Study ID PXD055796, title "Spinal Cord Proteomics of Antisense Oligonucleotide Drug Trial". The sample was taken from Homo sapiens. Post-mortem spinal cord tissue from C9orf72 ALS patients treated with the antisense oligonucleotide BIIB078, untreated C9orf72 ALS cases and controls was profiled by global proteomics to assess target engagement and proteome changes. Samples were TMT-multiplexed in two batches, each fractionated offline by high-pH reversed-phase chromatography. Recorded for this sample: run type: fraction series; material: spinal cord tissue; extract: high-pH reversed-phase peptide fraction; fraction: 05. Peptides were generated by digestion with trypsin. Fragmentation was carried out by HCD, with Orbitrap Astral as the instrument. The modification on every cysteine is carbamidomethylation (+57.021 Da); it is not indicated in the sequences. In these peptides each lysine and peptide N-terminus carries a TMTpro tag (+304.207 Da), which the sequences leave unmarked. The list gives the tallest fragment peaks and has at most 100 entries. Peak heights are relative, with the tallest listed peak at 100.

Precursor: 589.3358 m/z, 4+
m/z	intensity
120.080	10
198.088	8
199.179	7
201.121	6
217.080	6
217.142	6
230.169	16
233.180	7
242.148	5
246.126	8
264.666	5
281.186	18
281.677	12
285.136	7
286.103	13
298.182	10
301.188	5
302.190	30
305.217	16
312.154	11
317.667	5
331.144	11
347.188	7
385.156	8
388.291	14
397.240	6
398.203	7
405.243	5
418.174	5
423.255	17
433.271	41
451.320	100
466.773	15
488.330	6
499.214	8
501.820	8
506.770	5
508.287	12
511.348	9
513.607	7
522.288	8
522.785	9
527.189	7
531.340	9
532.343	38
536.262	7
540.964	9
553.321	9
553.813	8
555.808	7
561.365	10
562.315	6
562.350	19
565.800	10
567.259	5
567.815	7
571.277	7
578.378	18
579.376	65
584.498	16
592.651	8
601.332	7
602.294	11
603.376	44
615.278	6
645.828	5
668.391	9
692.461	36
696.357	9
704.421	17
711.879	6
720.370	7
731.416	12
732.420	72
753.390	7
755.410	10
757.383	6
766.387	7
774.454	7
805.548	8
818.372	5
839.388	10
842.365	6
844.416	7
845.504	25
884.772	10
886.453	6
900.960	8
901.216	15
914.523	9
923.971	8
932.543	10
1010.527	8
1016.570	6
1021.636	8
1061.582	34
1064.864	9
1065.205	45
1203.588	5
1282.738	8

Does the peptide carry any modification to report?
None.

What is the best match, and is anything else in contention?
QVAELSECIGSALIQK (very high, 99%)

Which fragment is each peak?
201.121,int. LS
217.080,int. SE
242.148,int. IQ
281.677,y2-NH3++
331.144,int. CIG
418.174,int. CIGS
433.271,b1
451.320,y1
501.820,y7-H2O++
532.343,b2
561.365,y2-H2O
562.350,y2-NH3
579.376,y2
603.376,b3
692.461,y3
704.421,a4
732.420,b4
755.410,y11++
805.548,y4
845.504,b5
914.523,b6-H2O
932.543,b6
1061.582,b7
1203.588,b8-H2O